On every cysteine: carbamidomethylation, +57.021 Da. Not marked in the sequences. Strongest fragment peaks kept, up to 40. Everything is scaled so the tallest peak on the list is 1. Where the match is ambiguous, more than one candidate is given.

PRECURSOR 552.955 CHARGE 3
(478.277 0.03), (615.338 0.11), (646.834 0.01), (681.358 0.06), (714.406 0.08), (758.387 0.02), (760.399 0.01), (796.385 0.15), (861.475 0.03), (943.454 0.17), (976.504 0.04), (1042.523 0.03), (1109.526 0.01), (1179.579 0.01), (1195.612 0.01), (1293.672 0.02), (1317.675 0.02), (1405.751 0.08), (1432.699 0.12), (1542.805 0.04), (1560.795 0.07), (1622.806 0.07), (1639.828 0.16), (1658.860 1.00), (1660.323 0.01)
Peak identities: 681.358 y4, 796.385 y5, 943.454 y6, 1042.523 y7, 1179.579 y8, 646.834 y9^2, 1405.751 y10, 1542.805 y11, 478.277 b4, 615.338 b5, 714.406 b6, 861.475 b7, 976.504 b8
Top hit: NHLLHVFDEYK[hydroxyisobutyryl]R, probability 90%
Chemical formula: C76H113N21O21 | Calculated monoisotopic mass: 1655.8420 Da | Intensity explained: 36% | Bonds covered: 8 of 11 | Protein: Annexin A4 (Anxa4, P97429) | Location: 203-214 | Protein's organism: Mus musculus | Observed mass: 1655.843 Da

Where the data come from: Sample from Mus musculus. The sample: material: kidney. The proteins underwent trypsin digestion. Measured on timsTOF Pro. Peaks come from MaxQuant's processed lists, in which most multiply charged fragments are given as 1+.